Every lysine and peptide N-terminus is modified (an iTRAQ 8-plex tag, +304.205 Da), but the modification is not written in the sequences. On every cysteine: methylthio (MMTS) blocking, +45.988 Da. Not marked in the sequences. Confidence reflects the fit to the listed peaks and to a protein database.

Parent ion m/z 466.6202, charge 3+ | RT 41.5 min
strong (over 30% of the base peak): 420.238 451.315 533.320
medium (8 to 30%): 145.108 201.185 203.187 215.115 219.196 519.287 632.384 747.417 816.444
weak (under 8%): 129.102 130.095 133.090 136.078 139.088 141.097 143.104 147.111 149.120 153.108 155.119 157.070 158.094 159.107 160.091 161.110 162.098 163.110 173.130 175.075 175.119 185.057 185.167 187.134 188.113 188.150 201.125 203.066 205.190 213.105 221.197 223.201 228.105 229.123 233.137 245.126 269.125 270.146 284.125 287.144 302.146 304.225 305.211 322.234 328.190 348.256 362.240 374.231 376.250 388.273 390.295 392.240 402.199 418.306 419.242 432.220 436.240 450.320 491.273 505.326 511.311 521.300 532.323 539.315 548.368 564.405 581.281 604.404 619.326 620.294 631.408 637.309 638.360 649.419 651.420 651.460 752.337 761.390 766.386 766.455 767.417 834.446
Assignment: DIVDSIK
Estimated probability: 60%
Close rivals: DLVDSLK (35%)
Observed mass: 1396.839 Da
Peak labels (first sequence):
ion	m/z
int DS	203.07
intact tag	305.21
a1	392.24
b1	420.24
y1	451.32
a2	505.33
b2	533.32
y2	564.41
b3	632.38
b4	747.42
y4	766.46
b5-H2O	816.44
b5	834.45

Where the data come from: In terms of species, the sample is from Homo sapiens. Conditions of this sample: strain: Calu-3; material: cells. The peptides come from proteins digested with trypsin. MS used: TripleTOF 5600.